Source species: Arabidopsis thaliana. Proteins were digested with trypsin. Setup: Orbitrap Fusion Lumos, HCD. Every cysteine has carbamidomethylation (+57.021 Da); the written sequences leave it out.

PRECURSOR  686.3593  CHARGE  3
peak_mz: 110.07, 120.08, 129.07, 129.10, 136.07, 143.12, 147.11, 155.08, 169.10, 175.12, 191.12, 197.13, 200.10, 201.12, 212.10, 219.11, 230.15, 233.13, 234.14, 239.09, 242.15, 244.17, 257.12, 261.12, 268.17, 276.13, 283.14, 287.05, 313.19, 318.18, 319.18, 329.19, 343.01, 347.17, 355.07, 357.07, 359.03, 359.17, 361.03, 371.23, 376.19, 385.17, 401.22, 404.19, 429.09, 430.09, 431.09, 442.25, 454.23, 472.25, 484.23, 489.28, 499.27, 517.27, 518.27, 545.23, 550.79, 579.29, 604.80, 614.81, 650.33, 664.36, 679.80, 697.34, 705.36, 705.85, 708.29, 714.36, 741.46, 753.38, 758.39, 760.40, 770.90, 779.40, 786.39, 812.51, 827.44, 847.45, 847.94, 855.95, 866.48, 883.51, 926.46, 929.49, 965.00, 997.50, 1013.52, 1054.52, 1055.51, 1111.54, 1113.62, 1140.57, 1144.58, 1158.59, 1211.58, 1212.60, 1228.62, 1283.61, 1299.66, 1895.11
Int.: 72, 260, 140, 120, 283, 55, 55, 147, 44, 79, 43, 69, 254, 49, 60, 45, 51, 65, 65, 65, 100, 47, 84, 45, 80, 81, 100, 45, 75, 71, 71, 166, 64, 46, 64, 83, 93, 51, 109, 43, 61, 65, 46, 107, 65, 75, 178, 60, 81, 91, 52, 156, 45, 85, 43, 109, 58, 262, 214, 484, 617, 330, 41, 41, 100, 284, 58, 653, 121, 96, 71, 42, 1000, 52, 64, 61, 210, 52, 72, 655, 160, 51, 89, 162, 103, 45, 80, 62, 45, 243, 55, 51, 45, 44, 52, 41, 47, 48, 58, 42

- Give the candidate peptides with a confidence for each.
  - GAAFGILQAAGGCPTSLRPGR [0.99]

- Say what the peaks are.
  * 120.08 = F immonium
* 129.07 = b2
* 155.08 = int. PG
* 175.12 = y1
* 191.12 = int. AF-CO
* 200.10 = b3
* 201.12 = int. SL
* 219.11 = int. AF
* 242.15 = int. LQ
* 257.12 = int. AAGG
* 276.13 = int. AFG
* 313.19 = int. LQA
* 318.18 = int. FGI
* 319.18 = a4
* 329.19 = y3
* 347.17 = b4
* 376.19 = a5
* 404.19 = b5
* 442.25 = y8 2+
* 489.28 = a6
* 499.27 = b6-H2O
* 517.27 = b6
* 550.79 = y10 2+
* 579.29 = y11 2+
* 614.81 = y12 2+
* 650.33 = y13 2+
* 705.36 = y14-H2O 2+
* 705.85 = y14-NH3 2+
* 714.36 = y14 2+
* 770.90 = y15 2+
* 827.44 = y16 2+
* 855.95 = y17 2+
* 866.48 = y8-NH3
* 883.51 = y8
* 929.49 = y18 2+
* 965.00 = y19 2+
* 997.50 = b12-NH3
* 1228.62 = y12
* 1299.66 = y13
Likely co-fragmented peptide: YPGGAFDPLGYSK, 2+, precursor 686.33. Ions: y1 147.11, y2 234.14, b2 261.12, y4 454.23, y6 664.36, b7 708.29, y8 926.46, y11 1111.54